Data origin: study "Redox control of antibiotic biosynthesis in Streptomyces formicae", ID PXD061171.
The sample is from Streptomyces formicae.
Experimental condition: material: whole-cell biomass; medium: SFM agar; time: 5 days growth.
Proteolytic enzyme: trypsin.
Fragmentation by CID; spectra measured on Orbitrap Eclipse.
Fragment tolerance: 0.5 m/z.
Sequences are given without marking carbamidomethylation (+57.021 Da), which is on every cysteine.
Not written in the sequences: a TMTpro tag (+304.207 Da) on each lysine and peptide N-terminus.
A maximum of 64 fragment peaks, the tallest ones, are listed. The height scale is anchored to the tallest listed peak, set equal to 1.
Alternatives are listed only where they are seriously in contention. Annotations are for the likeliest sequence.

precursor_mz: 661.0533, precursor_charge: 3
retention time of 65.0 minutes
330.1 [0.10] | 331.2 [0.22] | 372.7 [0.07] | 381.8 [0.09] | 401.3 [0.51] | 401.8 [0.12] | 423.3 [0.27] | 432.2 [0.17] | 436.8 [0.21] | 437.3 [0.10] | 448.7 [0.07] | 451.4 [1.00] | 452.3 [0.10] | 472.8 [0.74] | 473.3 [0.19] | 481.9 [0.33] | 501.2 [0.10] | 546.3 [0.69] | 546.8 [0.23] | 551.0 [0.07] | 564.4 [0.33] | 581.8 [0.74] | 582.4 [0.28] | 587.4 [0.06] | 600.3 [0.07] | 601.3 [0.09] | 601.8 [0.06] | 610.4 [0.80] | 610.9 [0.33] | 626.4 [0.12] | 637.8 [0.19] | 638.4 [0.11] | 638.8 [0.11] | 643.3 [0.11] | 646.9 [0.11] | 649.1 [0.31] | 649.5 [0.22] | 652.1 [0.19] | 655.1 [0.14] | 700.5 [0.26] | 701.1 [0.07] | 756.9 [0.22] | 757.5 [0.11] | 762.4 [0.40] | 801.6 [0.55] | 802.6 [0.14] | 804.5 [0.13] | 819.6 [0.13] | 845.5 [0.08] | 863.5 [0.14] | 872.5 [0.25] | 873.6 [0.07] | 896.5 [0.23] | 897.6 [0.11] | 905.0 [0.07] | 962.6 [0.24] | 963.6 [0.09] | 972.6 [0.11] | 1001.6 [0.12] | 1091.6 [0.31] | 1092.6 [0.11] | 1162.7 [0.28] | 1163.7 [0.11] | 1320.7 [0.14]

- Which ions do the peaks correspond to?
  451.4: y1
564.4: y2
819.6: y5
863.5: b6
962.6: b7
481.9: b7 2+
1091.6: b8
546.3: b8 2+
1162.7: b9
581.8: b9 2+
1320.7: b11
872.5: y6-H2O
1001.6: y7-H2O
551.0: y8-H2O 2+
845.5: b6-H2O
472.8: b7-H2O 2+
652.1: b11-H2O 2+
700.5: b12-H2O 2+
756.9: b13-H2O 2+
381.8: y4 2+ or b5 2+
601.3: b10-H2O 2+ or y9-H2O 2+
610.4: y9 2+ or b10 2+
762.4: b5 or y4
655.1: parent-H2O 3+
452.3: y1 iso1
963.6: b7 iso1
1092.6: b8 iso1
1163.7: b9 iso1

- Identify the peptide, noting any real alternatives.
  EAGTVTVEAGTPLK
Posterior probability: 99%

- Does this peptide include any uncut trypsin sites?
  Zero missed sites.

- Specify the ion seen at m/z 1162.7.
  m/z: 1162.7 | Ion: b9 | Description: the first 9 residues (EAGTVTVEA), charge 1+